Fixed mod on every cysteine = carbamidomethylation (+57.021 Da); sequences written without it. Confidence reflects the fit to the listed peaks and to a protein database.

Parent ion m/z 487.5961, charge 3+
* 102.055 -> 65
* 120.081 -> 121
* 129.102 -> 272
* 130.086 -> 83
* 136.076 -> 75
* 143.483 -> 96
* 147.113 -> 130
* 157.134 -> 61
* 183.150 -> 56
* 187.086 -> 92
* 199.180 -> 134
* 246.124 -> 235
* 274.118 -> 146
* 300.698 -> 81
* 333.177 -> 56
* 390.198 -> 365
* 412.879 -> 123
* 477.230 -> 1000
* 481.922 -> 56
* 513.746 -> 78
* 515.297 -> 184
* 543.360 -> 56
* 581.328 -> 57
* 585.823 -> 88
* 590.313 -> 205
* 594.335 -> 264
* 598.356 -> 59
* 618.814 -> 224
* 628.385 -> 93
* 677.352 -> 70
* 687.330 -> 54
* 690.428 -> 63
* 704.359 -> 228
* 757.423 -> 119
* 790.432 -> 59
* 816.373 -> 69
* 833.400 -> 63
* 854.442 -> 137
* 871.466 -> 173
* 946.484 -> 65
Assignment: SWKLIENLSGGEK
Chance of being right: 0.99
Formula: C65H105N17O21
Precursor error: -0.4 ppm
Share of listed intensity explained: 75%
From protein: Chromosome condensation protein dpy-27 (dpy-27, P48996)
Residues: 1238-1250
Species: Caenorhabditis elegans
Precursor neutral mass: 1459.766 Da
Labelled peaks:
- 477.230: y5+
- 390.198: y4+
- 129.102: y1-H2O+
- 594.335: y11++
- 246.124: a2+
- 704.359: y7+
- 590.313: y6+
- 515.297: b4+
- 871.466: b7+
- 274.118: b2+
- 854.442: b7-NH3+
- 147.113: y1+
- 757.423: b6+
- 628.385: b5+
- 187.086: y4-NH3++
- 585.823: y11-NH3++
- 130.086: y1-NH3+
- 816.373: y8-NH3+
- 102.055: imm E
- 946.484: y9+
- 833.400: y8+
- 481.922: p-NH3+++
- 333.177: y3+
- 687.330: y7-NH3+

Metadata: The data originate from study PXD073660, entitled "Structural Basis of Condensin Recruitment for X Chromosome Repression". The sample is from Caenorhabditis elegans. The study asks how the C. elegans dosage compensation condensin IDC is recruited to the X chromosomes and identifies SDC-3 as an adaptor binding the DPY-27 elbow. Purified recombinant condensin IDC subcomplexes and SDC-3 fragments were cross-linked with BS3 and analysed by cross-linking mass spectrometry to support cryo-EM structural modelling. Proteins were digested with trypsin. Instrument of acquisition: Orbitrap Ascend.